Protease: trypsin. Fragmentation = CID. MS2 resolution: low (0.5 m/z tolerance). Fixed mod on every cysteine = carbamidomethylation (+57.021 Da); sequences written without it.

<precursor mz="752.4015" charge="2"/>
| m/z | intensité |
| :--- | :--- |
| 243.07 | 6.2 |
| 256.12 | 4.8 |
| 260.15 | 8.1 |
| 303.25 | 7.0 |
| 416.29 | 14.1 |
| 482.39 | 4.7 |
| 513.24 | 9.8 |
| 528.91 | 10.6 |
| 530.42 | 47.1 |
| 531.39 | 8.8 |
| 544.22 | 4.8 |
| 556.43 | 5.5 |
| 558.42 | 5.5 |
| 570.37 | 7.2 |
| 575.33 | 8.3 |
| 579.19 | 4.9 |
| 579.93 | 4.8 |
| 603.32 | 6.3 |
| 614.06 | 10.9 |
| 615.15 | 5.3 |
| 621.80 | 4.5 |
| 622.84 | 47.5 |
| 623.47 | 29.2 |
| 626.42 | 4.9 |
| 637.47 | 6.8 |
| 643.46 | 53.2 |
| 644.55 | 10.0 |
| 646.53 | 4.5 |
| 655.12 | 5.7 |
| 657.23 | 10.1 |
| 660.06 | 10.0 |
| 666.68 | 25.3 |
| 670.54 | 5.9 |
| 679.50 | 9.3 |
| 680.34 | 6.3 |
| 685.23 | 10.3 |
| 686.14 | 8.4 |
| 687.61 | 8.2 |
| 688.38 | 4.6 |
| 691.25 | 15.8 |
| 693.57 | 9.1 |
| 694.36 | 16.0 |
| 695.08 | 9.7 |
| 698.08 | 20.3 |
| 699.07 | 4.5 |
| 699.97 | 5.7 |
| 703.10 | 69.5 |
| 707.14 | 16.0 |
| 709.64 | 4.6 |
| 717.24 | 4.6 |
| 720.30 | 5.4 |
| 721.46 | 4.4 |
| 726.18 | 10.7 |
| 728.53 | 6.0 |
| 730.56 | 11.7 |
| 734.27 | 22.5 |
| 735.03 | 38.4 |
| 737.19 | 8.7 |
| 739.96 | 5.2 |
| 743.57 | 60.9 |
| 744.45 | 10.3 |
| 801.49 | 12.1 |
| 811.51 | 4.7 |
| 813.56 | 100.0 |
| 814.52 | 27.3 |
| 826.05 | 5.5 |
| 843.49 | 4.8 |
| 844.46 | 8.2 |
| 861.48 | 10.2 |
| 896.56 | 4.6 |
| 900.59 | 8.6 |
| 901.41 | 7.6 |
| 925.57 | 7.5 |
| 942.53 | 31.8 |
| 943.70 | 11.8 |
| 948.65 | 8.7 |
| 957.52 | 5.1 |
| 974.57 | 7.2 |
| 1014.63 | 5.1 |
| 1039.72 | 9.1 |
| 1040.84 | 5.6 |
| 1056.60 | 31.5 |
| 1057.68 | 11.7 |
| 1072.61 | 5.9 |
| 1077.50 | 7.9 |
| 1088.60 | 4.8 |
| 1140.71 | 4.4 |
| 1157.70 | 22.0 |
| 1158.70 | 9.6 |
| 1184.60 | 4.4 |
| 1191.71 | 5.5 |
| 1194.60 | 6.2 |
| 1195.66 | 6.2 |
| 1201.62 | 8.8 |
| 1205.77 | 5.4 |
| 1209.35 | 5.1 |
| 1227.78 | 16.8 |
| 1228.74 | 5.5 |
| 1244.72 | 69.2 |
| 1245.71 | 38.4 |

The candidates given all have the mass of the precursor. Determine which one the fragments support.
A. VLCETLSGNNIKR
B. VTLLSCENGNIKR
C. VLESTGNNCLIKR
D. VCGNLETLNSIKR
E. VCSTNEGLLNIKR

E. For the b and y ions, the match counts are 11 for A, 8 for B, 9 for C, 10 for D and 19 for E.

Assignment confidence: 0.99
Assignments:
* 303.25 = y2
* 416.29 = y3
* 530.42 = y4
* 643.46 = y5
* 813.56 = y7
* 942.53 = y8
* 1056.60 = y9
* 528.91 = y9 2+
* 1157.70 = y10
* 1244.72 = y11
* 622.84 = y11 2+
* 703.10 = y12 2+
* 260.15 = b2
* 691.25 = b6
* 861.48 = b8
* 974.57 = b9
* 1088.60 = b10
* 1201.62 = b11
* 513.24 = y4-NH3
* 626.42 = y5-NH3
* 925.57 = y8-NH3
* 1140.71 = y10-NH3
* 544.22 = b5-H2O
* 844.46 = b8-NH3
* 957.52 = b9-NH3
* 1184.60 = b11-NH3
* 720.30 = a7
* 743.57 = precursor-H2O 2+
* 531.39 = y4 isotope
* 644.55 = y5 isotope
* 814.52 = y7 isotope
* 943.70 = y8 isotope
* 1057.68 = y9 isotope
* 1158.70 = y10 isotope
* 1245.71 = y11 isotope